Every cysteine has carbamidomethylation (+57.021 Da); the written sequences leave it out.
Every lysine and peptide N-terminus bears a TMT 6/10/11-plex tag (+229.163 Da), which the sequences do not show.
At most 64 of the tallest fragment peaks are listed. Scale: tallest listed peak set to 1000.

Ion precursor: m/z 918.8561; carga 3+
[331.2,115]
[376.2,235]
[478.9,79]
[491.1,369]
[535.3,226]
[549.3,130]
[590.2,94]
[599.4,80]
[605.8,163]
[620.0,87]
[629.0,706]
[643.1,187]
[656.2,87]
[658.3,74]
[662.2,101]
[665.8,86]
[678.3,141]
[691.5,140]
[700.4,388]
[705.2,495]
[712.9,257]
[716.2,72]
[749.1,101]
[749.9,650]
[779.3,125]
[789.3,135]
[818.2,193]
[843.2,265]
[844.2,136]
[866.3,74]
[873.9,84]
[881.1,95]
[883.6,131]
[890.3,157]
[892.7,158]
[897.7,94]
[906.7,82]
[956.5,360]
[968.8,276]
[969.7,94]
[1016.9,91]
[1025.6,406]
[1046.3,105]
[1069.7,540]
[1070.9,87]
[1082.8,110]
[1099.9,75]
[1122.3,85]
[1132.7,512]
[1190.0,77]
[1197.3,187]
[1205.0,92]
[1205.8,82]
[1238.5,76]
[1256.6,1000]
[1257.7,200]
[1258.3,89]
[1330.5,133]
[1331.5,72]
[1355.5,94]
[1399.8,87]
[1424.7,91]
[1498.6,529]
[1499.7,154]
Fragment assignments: 376.2: y1, 491.1: y2, 590.2: y3, 705.2: y4, 818.2: y5, 1046.3: y7, 1256.6: y9, 629.0: y9²⁺, 1355.5: y10, 678.3: y10²⁺, 779.3: y12²⁺, 331.2: b1, 478.9: b7²⁺, 1069.7: b8, 535.3: b8²⁺, 643.1: b10²⁺, 700.4: b11²⁺, 1498.6: b12, 749.9: b12²⁺, 968.8: b16²⁺, 1025.6: b17²⁺, 1132.7: b19²⁺, 1190.0: b20²⁺, 1238.5: y9-H2O, 691.5: b11-H2O²⁺, 789.3: b13-H2O²⁺, 716.2: a5, 843.2: b6 or y13²⁺, 956.5: y15²⁺ or b7, 1257.7: y9 iso1, 1499.7: b12 iso1
ID: TAIDNVLIQSDVPIDLLDVDK [0.99]
Chemical formula: C117[13C]8H210N26[15N]2O40; Cleavages seen: 13 of 20; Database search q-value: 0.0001; From protein: BBSome complex member BBS7 (Bbs7, Q8K2G4); Observed mass: 2753.546 Da

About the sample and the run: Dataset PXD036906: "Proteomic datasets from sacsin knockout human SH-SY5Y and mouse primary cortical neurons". Organism of origin: Mus musculus. Enzymatic digestion was performed using trypsin. These are CID spectra. Fragments were measured at unit resolution, so match them within 0.5 m/z.